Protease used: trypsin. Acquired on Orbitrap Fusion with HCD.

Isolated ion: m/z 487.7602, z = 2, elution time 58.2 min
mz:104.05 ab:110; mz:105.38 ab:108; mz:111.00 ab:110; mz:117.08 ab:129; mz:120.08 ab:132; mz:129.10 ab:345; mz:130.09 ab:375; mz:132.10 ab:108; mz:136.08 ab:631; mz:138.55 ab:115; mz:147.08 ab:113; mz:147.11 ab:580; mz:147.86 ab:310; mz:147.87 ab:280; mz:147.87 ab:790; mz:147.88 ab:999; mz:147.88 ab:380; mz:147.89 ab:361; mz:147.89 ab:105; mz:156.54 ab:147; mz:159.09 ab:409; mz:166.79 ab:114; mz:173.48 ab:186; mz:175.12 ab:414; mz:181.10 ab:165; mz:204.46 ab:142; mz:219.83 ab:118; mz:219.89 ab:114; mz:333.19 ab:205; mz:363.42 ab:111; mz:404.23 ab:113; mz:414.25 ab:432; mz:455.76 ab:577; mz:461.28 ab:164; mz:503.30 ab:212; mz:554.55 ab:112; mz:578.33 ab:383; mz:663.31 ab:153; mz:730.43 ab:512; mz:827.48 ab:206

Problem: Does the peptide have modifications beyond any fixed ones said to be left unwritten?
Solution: Yes; oxidation on M1.

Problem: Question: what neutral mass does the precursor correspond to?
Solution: The m/z less the proton mass (1.00728), all multiplied by 2, is 973.506 Da.

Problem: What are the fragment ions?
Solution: 147.11 -> y(1) +K; 333.19 -> y(2) +W; 404.23 -> y(3) +A; 503.30 -> y(4) +V; 730.43 -> y(7) +GGI; 827.48 -> y(8) +P; 414.25 -> y(8)(2+); 129.10 -> y(1)-H2O; 130.09 -> y(1)-NH3; 181.10 -> b(2)-CH4SO; 578.33 -> b(7)-CH4SO; 455.76 -> prec-CH4SO(2+); 104.05 -> Imm-M; 159.09 -> Imm-W

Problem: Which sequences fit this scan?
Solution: M[Oxidation]PGGIVAWK (99%)